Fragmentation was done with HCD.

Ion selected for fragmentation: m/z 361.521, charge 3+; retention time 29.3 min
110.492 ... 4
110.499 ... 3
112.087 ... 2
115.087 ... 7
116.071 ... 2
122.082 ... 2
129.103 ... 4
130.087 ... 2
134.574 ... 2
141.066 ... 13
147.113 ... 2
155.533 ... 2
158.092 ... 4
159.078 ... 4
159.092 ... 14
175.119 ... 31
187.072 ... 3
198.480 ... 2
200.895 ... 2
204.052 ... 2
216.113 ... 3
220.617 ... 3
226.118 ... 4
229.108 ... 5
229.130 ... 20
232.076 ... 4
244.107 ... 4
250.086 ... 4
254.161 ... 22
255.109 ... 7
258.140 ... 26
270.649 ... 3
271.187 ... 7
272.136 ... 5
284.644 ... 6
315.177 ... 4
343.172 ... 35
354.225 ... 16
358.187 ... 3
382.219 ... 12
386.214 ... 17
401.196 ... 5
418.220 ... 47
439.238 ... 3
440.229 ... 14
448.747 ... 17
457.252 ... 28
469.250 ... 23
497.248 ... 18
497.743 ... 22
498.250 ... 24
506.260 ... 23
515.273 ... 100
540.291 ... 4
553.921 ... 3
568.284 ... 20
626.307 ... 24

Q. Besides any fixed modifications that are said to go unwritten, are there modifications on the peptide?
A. The answer is no.

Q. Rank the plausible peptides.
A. ADRPQPGWR
Confidence in the match: almost certain, 99%
Other candidates: none found

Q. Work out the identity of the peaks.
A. 175.119: y1, 418.220: y3, 515.273: y4, 258.140: y4^2, 448.747: y7^2, 506.260: y8^2, 187.072: b2, 343.172: b3, 440.229: b4, 220.617: b4^2, 568.284: b5, 284.644: b5^2, 158.092: y1-NH3, 401.196: y3-NH3, 498.250: y4-NH3, 626.307: y5-NH3, 497.743: y8-NH3^2, 159.078: a2, 315.177: a3, 540.291: a5, 216.113: internal GW-CO, 226.118: internal PQ, 244.107: internal GW, 254.161: internal RP, 272.136: internal DR, 382.219: internal RPQ, 497.248: internal DRPQ, 112.087: Imm-R-NH3, 159.092: Imm-W

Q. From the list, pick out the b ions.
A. b2, b3, b4 and b5.

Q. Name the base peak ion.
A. m/z 515.273 corresponds to y4, i.e. the last 4 residues (PGWR), charge 1+.